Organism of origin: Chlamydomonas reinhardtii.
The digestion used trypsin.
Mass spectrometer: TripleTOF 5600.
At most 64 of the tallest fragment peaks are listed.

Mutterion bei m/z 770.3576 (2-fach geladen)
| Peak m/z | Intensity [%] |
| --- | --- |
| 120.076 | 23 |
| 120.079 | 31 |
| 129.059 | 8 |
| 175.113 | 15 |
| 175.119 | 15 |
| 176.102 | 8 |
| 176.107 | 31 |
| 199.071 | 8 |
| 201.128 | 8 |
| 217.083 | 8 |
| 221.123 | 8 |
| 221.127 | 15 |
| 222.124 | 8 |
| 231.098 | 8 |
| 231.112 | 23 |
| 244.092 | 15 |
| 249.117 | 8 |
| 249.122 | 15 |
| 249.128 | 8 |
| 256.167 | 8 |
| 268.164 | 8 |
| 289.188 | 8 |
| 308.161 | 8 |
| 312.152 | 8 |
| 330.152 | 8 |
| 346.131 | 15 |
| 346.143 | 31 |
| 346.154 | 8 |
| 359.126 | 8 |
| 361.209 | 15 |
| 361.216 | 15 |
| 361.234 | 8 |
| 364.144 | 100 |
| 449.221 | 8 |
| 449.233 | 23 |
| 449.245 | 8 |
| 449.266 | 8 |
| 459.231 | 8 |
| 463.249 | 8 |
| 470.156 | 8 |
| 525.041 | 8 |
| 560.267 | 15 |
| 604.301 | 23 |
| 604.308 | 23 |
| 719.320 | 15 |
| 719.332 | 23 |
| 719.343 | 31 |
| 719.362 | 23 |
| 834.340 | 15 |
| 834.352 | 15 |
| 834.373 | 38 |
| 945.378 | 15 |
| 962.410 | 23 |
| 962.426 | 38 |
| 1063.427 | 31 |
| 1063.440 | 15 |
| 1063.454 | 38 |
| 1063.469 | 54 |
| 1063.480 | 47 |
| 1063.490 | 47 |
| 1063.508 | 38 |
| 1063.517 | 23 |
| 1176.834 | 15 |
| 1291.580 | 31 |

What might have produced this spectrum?
* FTDLTQDDQDSVR (99%)

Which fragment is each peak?
* 120.08 = F immonium
* 175.12 = y1
* 221.13 = a2
* 231.11 = b2-H2O
* 249.12 = b2
* 346.14 = b3-H2O
* 361.22 = y3
* 364.14 = b3
* 459.23 = b4-H2O
* 560.27 = b5-H2O
* 604.31 = y5
* 719.33 = y6
* 834.35 = y7
* 945.38 = y8-NH3
* 962.41 = y8
* 1063.47 = y9
* 1291.58 = y11

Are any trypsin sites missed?
None present.

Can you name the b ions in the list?
b2 and b3.